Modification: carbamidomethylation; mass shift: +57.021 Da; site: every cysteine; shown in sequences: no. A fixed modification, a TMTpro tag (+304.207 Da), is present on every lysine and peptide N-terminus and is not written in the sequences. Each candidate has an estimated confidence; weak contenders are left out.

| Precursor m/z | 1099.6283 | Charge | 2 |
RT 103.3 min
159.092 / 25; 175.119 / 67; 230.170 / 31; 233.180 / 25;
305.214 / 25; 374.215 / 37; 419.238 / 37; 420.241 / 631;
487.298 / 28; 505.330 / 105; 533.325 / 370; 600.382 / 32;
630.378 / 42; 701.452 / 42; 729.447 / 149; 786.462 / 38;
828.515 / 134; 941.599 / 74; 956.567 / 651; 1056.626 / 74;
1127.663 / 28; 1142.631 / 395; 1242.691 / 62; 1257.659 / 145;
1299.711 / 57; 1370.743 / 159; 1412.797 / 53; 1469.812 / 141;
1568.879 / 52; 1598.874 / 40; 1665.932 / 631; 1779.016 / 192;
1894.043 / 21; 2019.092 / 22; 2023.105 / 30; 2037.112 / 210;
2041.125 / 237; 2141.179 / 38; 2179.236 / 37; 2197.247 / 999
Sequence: DIPVVIDADGLWLIAQR - 0.99
Theoretical neutral mass: 2197.2431 Da
Bond coverage: 15 of 16
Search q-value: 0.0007
Protein's organism: Rattus norvegicus
Neutral mass: 2197.242 Da
Order taken from the database: A15-Q16
Fragment assignments:
mz,ion
956.567,y8
420.241,b1
1665.932,y15
1142.631,y10
533.325,b2
1779.016,y16
1370.743,y12
729.447,b4
1257.659,y11
1469.812,y13
828.515,b5
505.330,a2
941.599,b6
1056.626,b7
175.119,y1
1242.691,b9
1299.711,b10
1412.797,b11
1568.879,y14
630.378,b3
701.452,a4
1598.874,b12
786.462,y6
374.215,y3
600.382,y5
487.298,y4
1127.663,b8
305.214,whole tag
159.092,W immonium

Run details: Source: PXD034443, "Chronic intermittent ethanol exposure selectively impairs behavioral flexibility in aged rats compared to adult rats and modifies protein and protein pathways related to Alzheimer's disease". Sample origin: Rattus norvegicus. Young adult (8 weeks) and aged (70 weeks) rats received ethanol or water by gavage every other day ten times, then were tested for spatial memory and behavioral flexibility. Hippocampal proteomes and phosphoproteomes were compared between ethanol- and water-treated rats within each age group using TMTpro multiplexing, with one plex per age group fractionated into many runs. The sample: material: hippocampus; time: aged (70 weeks old at start); tmt mix: ethanol gavage and water gavage rats; fraction: 6. The proteins had been digested by trypsin. Instrument used: Q Exactive HF.